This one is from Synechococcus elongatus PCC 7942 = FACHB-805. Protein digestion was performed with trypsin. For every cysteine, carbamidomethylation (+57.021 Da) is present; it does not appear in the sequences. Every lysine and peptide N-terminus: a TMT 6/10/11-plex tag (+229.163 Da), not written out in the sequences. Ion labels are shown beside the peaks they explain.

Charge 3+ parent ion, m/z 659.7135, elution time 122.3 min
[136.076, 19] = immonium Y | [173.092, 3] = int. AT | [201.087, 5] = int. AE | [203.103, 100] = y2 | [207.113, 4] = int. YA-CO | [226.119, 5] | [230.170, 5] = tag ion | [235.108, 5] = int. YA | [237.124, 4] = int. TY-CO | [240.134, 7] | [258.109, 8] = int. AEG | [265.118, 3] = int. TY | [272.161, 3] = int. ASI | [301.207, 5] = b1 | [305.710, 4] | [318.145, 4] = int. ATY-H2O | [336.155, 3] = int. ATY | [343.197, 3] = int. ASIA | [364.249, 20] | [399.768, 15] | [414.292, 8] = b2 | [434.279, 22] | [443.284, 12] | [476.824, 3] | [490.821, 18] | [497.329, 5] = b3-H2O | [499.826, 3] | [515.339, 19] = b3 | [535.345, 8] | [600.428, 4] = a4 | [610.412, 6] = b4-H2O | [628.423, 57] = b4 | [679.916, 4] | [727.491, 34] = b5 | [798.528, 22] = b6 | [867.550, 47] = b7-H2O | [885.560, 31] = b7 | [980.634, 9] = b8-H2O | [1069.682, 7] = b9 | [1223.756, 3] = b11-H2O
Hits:
1. AITLVASIAATYAEGLPS, probability 99%
Modifications: only the fixed ones
Theoretical neutral mass: 1976.1033 Da
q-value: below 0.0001
Protein: YbjN domain-containing protein (Synpcc7942_1412, Q31NC7)
Residues: 132-149
Neutral mass: 1976.119 Da
Order not fixed by the main ion series: I8-A9, A10-L16, P17-S18